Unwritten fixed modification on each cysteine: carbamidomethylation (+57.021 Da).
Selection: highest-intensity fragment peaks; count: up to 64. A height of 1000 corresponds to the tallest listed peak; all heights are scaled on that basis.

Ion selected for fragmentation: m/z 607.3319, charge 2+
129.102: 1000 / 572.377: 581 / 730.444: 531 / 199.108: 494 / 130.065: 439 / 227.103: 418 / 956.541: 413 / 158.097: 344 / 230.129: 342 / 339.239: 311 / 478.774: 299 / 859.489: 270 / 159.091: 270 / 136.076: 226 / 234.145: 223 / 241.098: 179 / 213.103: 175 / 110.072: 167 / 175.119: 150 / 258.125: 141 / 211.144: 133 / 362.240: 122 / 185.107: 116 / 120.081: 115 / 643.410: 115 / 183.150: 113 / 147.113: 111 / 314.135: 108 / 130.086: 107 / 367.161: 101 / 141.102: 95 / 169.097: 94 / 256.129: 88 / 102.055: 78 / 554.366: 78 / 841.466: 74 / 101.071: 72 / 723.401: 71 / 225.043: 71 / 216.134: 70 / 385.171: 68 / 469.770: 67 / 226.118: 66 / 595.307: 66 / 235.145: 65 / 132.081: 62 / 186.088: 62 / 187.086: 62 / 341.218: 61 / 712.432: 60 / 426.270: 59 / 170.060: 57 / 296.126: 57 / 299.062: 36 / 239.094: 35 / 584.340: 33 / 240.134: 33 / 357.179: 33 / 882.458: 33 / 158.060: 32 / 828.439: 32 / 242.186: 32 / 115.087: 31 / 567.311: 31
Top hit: WAPESAPLKSK - 99%
PTMs: none | Calculated mass: 1212.6503 Da | Error: -0.8 ppm | Explained intensity: 56% | Measured neutral mass: 1212.649 Da | Order not fixed by the main ion series: W1-A2, P7-L8
Matched peaks:
129.102: 1000 <y1-H2O> / 572.377: 581 <y5> / 730.444: 531 <y7> / 199.108: 494 <unassigned> / 130.065: 439 <unassigned> / 227.103: 418 <unassigned> / 956.541: 413 <y9> / 158.097: 344 <unassigned> / 230.129: 342 <a2> / 339.239: 311 <internal-PLK> / 478.774: 299 <y9(2+)> / 859.489: 270 <y8> / 159.091: 270 <immonium W> / 136.076: 226 <unassigned> / 234.145: 223 <y2> / 241.098: 179 <unassigned> / 213.103: 175 <unassigned> / 110.072: 167 <unassigned> / 175.119: 150 <unassigned> / 258.125: 141 <b2> / 211.144: 133 <unassigned> / 362.240: 122 <y3> / 185.107: 116 <unassigned> / 120.081: 115 <unassigned> / 643.410: 115 <y6> / 183.150: 113 <unassigned> / 147.113: 111 <y1> / 314.135: 108 <internal-PES> / 130.086: 107 <y1-NH3> / 367.161: 101 <unassigned> / 141.102: 95 <unassigned> / 169.097: 94 <unassigned> / 256.129: 88 <internal-SAP> / 102.055: 78 <immonium E> / 554.366: 78 <y5-H2O> / 841.466: 74 <unassigned> / 101.071: 72 <unassigned> / 723.401: 71 <unassigned> / 225.043: 71 <unassigned> / 216.134: 70 <y2-H2O> / 385.171: 68 <internal-APES> / 469.770: 67 <y9-H2O(2+)> / 226.118: 66 <unassigned> / 595.307: 66 <internal-PESAPL> / 235.145: 65 <unassigned> / 132.081: 62 <unassigned> / 186.088: 62 <unassigned> / 187.086: 62 <unassigned> / 341.218: 61 <unassigned> / 712.432: 60 <y7-H2O> / 426.270: 59 <internal-PLKS> / 170.060: 57 <unassigned> / 296.126: 57 <internal-PES-H2O> / 299.062: 36 <unassigned> / 239.094: 35 <unassigned> / 584.340: 33 <unassigned> / 240.134: 33 <unassigned> / 357.179: 33 <unassigned> / 882.458: 33 <unassigned> / 158.060: 32 <unassigned> / 828.439: 32 <unassigned> / 242.186: 32 <unassigned> / 115.087: 31 <unassigned> / 567.311: 31 <unassigned>

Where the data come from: The sample comes from Homo sapiens. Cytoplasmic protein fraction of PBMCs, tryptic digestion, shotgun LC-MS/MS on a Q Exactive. The sample: material: peripheral blood mononuclear cells; treatment: inflammatory stimulation; extract: cytoplasmic protein fraction; method: Q Exactive, shotgun LC-MS/MS. Fragmentation by HCD.